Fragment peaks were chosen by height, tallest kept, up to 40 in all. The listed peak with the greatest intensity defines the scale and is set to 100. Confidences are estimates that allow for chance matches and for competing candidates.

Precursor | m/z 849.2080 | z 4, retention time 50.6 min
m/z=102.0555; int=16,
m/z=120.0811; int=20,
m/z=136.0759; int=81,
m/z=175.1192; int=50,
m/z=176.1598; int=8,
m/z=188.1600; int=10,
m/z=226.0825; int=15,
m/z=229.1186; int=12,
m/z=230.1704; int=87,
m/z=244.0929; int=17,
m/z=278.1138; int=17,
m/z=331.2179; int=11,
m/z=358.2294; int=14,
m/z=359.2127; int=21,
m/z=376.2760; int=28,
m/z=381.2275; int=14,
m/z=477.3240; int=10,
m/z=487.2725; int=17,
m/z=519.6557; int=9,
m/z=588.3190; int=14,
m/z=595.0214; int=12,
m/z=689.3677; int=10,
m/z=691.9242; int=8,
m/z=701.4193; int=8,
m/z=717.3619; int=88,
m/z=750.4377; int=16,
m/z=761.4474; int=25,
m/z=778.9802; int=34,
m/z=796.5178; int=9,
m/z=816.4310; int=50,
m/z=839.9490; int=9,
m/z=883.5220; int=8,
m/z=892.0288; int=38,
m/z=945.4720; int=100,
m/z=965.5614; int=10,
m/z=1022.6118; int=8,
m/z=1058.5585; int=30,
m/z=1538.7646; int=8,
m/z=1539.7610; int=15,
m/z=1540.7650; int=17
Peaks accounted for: 175.12: y1+, 761.45: y4+, 381.23: y4++, 778.98: y9++, 519.66: y9+++, 892.03: y11++, 595.02: y11+++, 965.56: y12++, 358.23: b1+, 487.27: b2+, 588.32: b3+, 717.36: b4+, 816.43: b5+, 945.47: b6+, 1058.56: b7+, 883.52: y11-NH3++, 689.37: a4+, 226.08: int NE-H2O, 229.12: int EV, 244.09: int NE, 278.11: int YN, 796.52: int PIK(tmt)LD, 102.06: imm. E, 120.08: imm. F, 136.08: imm. Y, 230.17: intact tag
Possible identities: {"(tmt)-QETEVELYNEFPEPIK(tmt)LDK(tmt)NDR": 0.99}
Modifications: a TMT 6/10/11-plex tag on the N-terminus, a TMT 6/10/11-plex tag on K16 and a TMT 6/10/11-plex tag on K19 | Chemical formula: C143[13C]12H244N33[15N]3O48 | Calculated monoisotopic mass: 3392.8072 Da | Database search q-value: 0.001 | Taxon: Mus musculus | Neutral mass: 3392.803 Da

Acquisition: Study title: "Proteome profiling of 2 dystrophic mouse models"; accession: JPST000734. The sample was sourced from Mus musculus. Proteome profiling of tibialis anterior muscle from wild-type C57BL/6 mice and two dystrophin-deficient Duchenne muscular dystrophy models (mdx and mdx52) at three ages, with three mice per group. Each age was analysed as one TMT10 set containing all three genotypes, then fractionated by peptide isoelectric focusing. Conditions of this sample: strain: C57BL/6 background; material: tibialis anterior muscle; health: mixed: healthy and Duchenne muscular dystrophy models; time: 16 weeks of age; multiplexed genotypes: wild type, mdx, mdx52 (3 mice each); fraction: IEF fraction 35. Proteins were digested with trypsin. Setup: Q Exactive, HCD.